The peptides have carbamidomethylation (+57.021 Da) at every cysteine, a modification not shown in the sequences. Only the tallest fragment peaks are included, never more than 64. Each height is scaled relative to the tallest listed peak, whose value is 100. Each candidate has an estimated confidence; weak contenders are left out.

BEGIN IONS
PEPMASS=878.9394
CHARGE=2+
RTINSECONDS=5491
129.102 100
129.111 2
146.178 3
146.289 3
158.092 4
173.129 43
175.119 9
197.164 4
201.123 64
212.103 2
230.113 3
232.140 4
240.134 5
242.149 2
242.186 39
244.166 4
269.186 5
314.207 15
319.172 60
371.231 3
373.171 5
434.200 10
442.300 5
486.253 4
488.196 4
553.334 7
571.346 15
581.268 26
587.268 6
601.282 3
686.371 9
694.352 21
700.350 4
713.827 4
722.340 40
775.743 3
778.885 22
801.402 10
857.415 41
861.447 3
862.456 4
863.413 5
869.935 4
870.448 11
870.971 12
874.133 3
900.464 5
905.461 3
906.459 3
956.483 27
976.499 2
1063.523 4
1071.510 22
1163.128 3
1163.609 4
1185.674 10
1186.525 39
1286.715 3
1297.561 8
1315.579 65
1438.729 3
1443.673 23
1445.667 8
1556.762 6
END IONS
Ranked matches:
1. SLLKEDDVYIFDSGR	99%
Elemental formula: C78H121N19O27; Intensity explained: 70%; Backbone bonds with an ion: 13 of 14; From protein: Gelsolin-like domain-containing protein (NEMVEDRAFT_v1g243391, A7S7K4); Protein positions: 300-314; Taxon: Nematostella vectensis; Order not fixed by the main ion series: S1-L2
Annotated peaks:
ion	m/z
y1-NH3	158.092
a2	173.129
y1	175.119
b2	201.123
y2	232.140
LK internal	242.186
b3	314.207
y3	319.172
LKE internal	371.231
KED internal	373.171
y4	434.200
b4	442.300
LKED internal	486.253
KEDD internal	488.196
b5-H2O	553.334
b5	571.346
y5	581.268
b6	686.371
y6	694.352
y12-NH3++	713.827
y12++	722.340
y13++	778.885
b7	801.402
y7	857.415
prec-H2O++	869.935
b8	900.464
y8	956.483
b9	1063.523
y9	1071.510
y11-H2O	1297.561
y11	1315.579
y12	1443.673
y13	1556.762

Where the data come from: Derived from Nematostella vectensis. Cleavage enzyme: trypsin. The instrument in this experiment was Q Exactive; ions were fragmented by HCD.